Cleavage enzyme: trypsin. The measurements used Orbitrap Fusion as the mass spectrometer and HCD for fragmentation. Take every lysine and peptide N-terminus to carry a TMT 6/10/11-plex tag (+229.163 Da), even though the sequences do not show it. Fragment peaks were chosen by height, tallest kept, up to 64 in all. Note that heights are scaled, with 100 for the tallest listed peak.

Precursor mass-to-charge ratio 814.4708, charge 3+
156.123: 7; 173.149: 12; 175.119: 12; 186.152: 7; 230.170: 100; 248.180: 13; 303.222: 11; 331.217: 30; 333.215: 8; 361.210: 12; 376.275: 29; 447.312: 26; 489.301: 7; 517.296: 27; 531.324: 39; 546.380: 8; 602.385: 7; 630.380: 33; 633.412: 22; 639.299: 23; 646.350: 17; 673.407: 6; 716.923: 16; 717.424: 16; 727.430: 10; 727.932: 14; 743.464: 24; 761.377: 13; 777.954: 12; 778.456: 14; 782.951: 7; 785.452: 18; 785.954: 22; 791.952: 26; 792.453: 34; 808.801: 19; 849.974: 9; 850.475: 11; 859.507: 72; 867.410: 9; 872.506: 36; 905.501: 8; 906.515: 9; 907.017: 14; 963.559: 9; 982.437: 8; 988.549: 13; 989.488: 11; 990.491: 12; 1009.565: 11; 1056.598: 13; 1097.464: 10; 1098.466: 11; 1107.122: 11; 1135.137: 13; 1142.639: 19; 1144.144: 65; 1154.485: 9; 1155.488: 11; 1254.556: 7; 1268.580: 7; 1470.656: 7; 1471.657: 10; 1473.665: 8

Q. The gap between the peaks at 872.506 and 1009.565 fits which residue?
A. Delta = 137.059; match: histidine (H) (residue mass 137.059).

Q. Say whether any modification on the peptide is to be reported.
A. No, none to report.

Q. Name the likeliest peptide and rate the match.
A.
1) TWLLEHSKEPESVAK [confident]

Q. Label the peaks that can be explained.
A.
230.170 intact tag
859.507 y6
872.506 b5
792.453 b9^2+ iso1
630.380 b3
331.217 b1
376.275 y1
517.296 b2
447.312 y2
791.952 b9^2+
743.464 b4
633.412 y4
785.954 y10^2+ iso1
808.801 precursor-NH3^3+
785.452 y10^2+
717.424 y9^2+ iso1
716.923 y9^2+
907.017 y12^2+ iso1
727.932 b8^2+ iso1
988.549 y7
303.222 a1
850.475 y11^2+ iso1
1009.565 b6
727.430 b8^2+
906.515 y12^2+
849.974 y11^2+
546.380 y3
782.951 b9-H2O^2+
489.301 a2
602.385 a3
673.407 y8^2+
Likely also present: MYDLDDDGVISR, charge 2, m/z 814.39; its peaks: y1 175.119, y5 531.324, b3 639.299, y6 646.350, y7 761.377, b5 867.410, b6 982.437, y9 989.488, b7 1097.464, b8 1154.485